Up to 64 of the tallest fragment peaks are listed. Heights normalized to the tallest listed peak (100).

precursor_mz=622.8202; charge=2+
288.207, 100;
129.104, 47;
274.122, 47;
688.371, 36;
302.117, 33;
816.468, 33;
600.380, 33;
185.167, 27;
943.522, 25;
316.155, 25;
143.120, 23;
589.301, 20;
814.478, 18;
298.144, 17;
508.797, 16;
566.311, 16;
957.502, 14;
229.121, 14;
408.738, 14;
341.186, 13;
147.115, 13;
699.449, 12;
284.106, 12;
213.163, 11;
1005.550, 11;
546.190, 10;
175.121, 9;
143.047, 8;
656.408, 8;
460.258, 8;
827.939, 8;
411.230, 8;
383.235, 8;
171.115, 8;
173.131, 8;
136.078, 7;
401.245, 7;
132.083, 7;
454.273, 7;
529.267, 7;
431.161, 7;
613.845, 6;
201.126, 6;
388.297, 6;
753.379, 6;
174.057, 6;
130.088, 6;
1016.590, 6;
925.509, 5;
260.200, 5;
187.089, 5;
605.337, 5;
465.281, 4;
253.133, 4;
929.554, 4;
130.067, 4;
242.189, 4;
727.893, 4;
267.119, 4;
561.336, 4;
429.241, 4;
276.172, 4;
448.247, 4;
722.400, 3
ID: DWEDVPDKIK (prob. 99%)
Modified residues: none | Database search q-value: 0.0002 | Taxon: Carnobacterium maltaromaticum
Explained peaks:
  147.115 y1
  260.200 y2
  388.297 y3
  600.380 y5
  699.449 y6
  814.478 y7
  943.522 y8
  302.117 b2
  431.161 b3
  546.190 b4
  129.104 y1-H2O
  130.088 y1-NH3
  242.189 y2-H2O
  925.509 y8-H2O
  284.106 b2-H2O
  274.122 a2
  341.186 PDK internal
  454.273 PDKI internal

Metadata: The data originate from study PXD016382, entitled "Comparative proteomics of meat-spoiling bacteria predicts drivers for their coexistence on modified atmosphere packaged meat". Conditions of this sample: material: bacterial cells; medium: meat simulation medium; time: exponential growth phase. Proteins were proteolysed with trypsin. MS/MS on Q Exactive HF-X, fragmentation by HCD.